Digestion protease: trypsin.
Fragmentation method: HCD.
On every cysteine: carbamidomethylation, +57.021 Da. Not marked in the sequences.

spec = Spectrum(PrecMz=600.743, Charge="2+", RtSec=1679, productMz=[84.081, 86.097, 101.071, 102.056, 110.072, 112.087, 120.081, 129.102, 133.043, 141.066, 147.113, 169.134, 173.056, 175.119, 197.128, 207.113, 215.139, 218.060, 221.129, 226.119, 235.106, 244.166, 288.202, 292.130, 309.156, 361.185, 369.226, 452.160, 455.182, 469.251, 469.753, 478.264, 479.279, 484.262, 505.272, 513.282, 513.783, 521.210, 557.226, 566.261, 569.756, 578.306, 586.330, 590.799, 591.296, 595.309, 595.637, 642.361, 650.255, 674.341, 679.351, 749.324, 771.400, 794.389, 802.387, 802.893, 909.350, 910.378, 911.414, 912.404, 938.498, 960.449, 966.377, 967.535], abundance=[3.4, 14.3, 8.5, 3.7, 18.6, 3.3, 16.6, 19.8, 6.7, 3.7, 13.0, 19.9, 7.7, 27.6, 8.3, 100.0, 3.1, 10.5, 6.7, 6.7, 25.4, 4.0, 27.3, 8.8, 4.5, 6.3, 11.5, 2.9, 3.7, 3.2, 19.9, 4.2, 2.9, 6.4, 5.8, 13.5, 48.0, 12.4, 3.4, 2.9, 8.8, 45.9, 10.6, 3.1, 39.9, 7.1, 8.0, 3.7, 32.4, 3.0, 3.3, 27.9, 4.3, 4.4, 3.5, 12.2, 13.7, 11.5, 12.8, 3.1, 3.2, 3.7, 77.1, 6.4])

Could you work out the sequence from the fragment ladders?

Precursor (2+) at m/z 600.743: neutral mass 1199.471 Da.

Reading the y ions from the C-terminus, with water plus a proton (19.018) as the start:
y1 175.119: +156.101 = R
y? 361.185: +186.066 = a gap consistent with W, or A + D, or E + G
y? 521.210: +160.025 = C(+57.02)
y? 650.255: +129.045 = E
y? 749.324: +99.069 = V
y? 909.350: +160.026 = C(+57.02)
y? 966.377: +57.027 = G
From the last y ion to the intact peptide (MH+): 234.10 = a gap consistent with A + Y, or F + S, or H + P

The b-ion series, read from the N-terminus, with a start of 1.007 (one proton):
b2 235.106: +234.099 = a gap consistent with A + Y, or F + S, or H + P
b3 292.130: +57.024 = G
b4 452.160: +160.030 = C(+57.02)

Putting the steps together: [234.099 Da]GCVEC[186.066 Da]R. This is not a full sequence.

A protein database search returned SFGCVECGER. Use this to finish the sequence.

The gap of 234.099 is SF, calculated 234.100.
The gap of 186.066 is GE, calculated 186.064.
The whole peptide comes to 1199.470 Da, against 1199.471 measured.

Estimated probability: 99%
Assigned peaks: 102.056 (immonium E) | 112.087 (immonium R-NH3) | 120.081 (immonium F) | 133.043 (immonium C(cam)) | 175.119 (y1) | 207.113 (a2) | 218.060 (internal GC) | 235.106 (b2) | 292.130 (b3) | 361.185 (y3) | 452.160 (b4) | 455.182 (y7++) | 521.210 (y4) | 557.226 (y9++) | 650.255 (y5) | 749.324 (y6) | 909.350 (y7) | 966.377 (y8)